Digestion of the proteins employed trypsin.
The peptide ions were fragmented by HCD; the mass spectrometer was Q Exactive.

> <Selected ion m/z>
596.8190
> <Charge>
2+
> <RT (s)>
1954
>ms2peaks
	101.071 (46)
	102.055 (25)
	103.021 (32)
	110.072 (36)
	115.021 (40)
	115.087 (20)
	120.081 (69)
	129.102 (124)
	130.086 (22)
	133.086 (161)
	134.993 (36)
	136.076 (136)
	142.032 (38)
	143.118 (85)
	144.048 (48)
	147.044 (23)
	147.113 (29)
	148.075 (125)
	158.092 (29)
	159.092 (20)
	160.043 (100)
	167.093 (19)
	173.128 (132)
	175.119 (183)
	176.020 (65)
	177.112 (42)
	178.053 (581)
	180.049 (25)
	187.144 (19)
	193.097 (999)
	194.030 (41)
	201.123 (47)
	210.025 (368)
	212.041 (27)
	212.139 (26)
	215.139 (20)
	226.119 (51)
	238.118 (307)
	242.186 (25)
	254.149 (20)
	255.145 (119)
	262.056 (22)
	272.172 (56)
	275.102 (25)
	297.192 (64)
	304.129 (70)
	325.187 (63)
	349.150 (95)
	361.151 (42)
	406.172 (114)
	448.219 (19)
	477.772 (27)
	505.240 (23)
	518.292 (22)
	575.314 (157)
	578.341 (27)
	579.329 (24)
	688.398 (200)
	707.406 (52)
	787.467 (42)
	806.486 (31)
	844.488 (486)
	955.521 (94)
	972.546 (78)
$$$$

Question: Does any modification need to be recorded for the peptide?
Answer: Yes, modified as follows: carbamidomethylation on the N-terminus.

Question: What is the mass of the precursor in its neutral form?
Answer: The neutral mass is 1191.623 Da, from (m/z − 1.00728) × 2.

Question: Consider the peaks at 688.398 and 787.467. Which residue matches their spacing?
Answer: Gap 99.069: valine (V), residue mass 99.068.

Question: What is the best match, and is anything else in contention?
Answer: {"(+57.02)-YQGVIGTLER": "90%"}

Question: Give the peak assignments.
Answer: 101.071 imm Q; 102.055 imm E; 136.076 imm Y; 158.092 y1-17; 175.119 y1; 187.144 int(TL-28); 193.097 a1; 215.139 int(TL); 349.150 b2; 406.172 b3; 477.772 y9-18^2+; 505.240 b4; 518.292 y4; 575.314 y5; 688.398 y6; 787.467 y7; 844.488 y8; 955.521 y9-17; 972.546 y9

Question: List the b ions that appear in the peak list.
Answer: b2, b3 and b4.

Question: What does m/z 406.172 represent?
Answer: m/z 406.172: b3, the first 3 residues (YQG), charge 1+.

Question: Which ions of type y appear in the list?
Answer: y1, y4, y5, y6, y7, y8 and y9.